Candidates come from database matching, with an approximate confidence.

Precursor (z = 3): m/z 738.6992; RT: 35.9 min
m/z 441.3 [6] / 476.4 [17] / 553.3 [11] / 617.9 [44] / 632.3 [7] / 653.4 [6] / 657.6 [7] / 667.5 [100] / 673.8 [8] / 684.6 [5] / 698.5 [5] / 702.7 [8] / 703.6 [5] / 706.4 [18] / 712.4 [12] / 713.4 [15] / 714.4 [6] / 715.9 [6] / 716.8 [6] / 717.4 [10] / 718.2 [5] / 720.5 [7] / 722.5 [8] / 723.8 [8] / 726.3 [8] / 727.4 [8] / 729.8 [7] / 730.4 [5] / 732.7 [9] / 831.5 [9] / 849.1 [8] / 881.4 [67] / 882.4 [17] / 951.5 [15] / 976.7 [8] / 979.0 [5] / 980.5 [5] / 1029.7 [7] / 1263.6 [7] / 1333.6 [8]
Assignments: 441.3 -> y8++, 476.4 -> b7++, 553.3 -> b3 or b9++, 617.9 -> b10++, 667.5 -> b11++, 713.4 -> y6, 714.4 -> y6 iso1, 715.9 -> b12++, 732.7 -> precursor-H2O+++, 831.5 -> y16++, 881.4 -> y8, 882.4 -> y8 iso1, 951.5 -> b7, 980.5 -> y9, 1263.6 -> y12, 1333.6 -> b11
Assignment: (tmt)-GEHPEGDPGEVPAPSPQER
Confidence in the match: strong, 90%
Chemical formula: C91[13C]4H145N26[15N]O34
Mass error: +9.3 ppm
Explained intensity: 65%
Backbone bonds with an ion: 6 of 18
Precursor neutral mass: 2213.076 Da
Stretches of unproven order: G1-H3, P4-D7, P8-E10, P14-R19

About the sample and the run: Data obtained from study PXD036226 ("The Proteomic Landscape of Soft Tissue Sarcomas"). Sample from Homo sapiens. Protease for the digest: trypsin. These are CID spectra acquired on Orbitrap Fusion Lumos. Expect fragment mass errors of up to 0.5 m/z.